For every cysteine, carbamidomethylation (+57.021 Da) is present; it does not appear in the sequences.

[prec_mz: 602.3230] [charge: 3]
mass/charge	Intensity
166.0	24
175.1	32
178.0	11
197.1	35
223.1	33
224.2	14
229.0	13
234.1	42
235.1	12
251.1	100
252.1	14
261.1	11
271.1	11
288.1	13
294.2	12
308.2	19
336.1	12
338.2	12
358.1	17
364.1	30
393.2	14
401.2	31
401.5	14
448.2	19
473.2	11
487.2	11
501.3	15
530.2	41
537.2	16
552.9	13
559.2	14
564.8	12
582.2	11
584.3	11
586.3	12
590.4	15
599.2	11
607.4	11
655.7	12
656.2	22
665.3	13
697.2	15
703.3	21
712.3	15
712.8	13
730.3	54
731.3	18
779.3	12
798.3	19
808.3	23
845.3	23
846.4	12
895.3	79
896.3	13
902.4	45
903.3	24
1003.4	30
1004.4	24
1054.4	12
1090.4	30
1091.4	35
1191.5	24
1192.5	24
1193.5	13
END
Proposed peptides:
1) LHILHTSTGDEAELLR [near certain, 99%]
Formula: C78H129N23O26; Theoretical neutral mass: 1803.9479 Da; Explained intensity: 47%; Bonds covered: 13 of 15; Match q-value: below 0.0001; Precursor neutral mass: 1803.947 Da; Residues the ladder does not order: L1-H2, E11-A12
Ion assignments:
- 175.1: y1 +R
- 288.1: y2 +L
- 401.2: y3 +L
- 530.2: y4 +E
- 730.3: y6 +EA
- 845.3: y7 +D
- 902.4: y8 +G
- 1003.4: y9 +T
- 1090.4: y10 +S
- 1191.5: y11 +T
- 665.3: y12(2+) +H
- 251.1: b2 +LH
- 364.1: b3 +I
- 358.1: b6(2+) +LHT
- 703.3: b13(2+)
- 271.1: y2-NH3
- 584.3: y5-NH3
- 223.1: a2
- 336.1: a3
- 586.3: a5
- 712.3: y6-H2O or y13-H2O(2+)
- 731.3: y6 13C
- 1004.4: y9 13C

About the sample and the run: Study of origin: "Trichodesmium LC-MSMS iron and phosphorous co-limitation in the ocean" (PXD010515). The sample was sourced from Trichodesmium erythraeum IMS101. Conditions of this sample: strain: IMS101. Protein cleavage by trypsin. Instrument for these spectra: Orbitrap Fusion. The fragment scans are low resolution (about ±0.5 m/z).